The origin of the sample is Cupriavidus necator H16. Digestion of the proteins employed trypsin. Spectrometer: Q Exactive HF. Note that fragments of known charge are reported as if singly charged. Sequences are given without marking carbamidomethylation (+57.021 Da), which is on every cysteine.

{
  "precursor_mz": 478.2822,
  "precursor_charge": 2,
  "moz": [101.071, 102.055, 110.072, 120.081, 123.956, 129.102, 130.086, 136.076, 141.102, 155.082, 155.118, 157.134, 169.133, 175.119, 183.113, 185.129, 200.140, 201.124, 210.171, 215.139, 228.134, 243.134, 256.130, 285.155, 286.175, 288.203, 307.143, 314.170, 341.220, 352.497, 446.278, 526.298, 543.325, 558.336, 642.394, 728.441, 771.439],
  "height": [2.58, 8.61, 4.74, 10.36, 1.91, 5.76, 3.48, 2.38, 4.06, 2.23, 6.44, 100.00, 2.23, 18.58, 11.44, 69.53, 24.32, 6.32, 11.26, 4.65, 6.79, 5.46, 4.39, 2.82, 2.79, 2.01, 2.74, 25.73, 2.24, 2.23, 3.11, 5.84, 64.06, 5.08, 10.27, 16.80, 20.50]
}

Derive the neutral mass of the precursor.
From (m/z − 1.00728) × 2 we get 954.550 Da.

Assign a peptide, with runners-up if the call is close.
ALEVPGTIR
Probability: 0.99

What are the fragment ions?
175.12 -> y1; 288.20 -> y2; 543.33 -> y5; 642.39 -> y6; 771.44 -> y7; 185.13 -> b2; 314.17 -> b3; 526.30 -> y5-17; 157.13 -> a2; 286.18 -> a3; 155.08 -> internal-PG; 215.14 -> internal-TI; 243.13 -> internal-LE; 256.13 -> internal-PGT; 102.06 -> E immonium

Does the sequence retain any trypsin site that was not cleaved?
No.

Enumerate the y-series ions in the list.
y1, y2, y5, y6 and y7.

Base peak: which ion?
m/z 157.134 = a2; the first 2 residues (AL), charge 1+, minus CO.

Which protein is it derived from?
Flp pilus assembly protein secretin CpaC (cpaC3, Q0KCZ6), residues 54 to 62 (shared; other genes: 1).